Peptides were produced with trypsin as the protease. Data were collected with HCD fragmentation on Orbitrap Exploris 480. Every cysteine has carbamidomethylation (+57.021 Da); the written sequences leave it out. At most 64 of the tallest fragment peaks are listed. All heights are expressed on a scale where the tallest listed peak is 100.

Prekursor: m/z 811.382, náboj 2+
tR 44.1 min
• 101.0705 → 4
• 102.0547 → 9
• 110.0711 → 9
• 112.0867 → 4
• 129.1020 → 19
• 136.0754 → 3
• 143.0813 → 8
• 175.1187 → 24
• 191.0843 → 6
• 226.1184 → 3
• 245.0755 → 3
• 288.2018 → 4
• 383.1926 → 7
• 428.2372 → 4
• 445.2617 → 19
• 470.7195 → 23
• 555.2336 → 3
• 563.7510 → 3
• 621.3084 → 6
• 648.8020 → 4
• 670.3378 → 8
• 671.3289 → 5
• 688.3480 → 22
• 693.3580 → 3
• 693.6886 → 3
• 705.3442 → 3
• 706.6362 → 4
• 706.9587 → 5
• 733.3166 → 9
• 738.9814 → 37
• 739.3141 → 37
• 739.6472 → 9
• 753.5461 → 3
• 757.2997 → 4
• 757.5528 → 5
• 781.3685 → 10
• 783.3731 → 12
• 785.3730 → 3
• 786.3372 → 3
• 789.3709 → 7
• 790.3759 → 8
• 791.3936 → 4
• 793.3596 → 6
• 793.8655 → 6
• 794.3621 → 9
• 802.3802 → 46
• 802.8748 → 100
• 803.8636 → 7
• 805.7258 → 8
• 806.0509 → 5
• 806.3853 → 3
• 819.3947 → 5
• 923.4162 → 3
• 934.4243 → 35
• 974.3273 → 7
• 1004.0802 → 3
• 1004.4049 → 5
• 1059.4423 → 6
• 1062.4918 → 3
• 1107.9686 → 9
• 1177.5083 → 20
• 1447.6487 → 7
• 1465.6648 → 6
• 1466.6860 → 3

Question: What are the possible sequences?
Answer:
* [-17.0265]-QTLGLGEHDQDNRR - 0.90

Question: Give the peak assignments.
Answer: 101.0705 = imm Q | 102.0547 = imm E | 110.0711 = imm H | 112.0867 = imm R-NH3 | 175.1187 = y1 | 383.1926 = b4 | 428.2372 = y3-NH3 | 445.2617 = y3 | 470.7195 = y7++ | 555.2336 = y9-NH3++ | 563.7510 = y9++ | 648.8020 = y11++ | 670.3378 = y5-H2O | 671.3289 = y5-NH3 | 688.3480 = y5 | 705.3442 = y12++ | 785.3730 = y6-H2O | 786.3372 = y6-NH3 | 802.3802 = p-H2O++ | 802.8748 = p-NH3++ | 819.3947 = b8 | 923.4162 = y7-NH3 | 934.4243 = b9 | 1062.4918 = b10 | 1177.5083 = b11 | 1447.6487 = b13

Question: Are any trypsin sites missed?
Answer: 1, located after R13.

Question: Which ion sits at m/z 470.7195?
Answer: m/z 470.7195 is assigned as y7++, that is, the last 7 residues (HDQDNRR), charge 2+.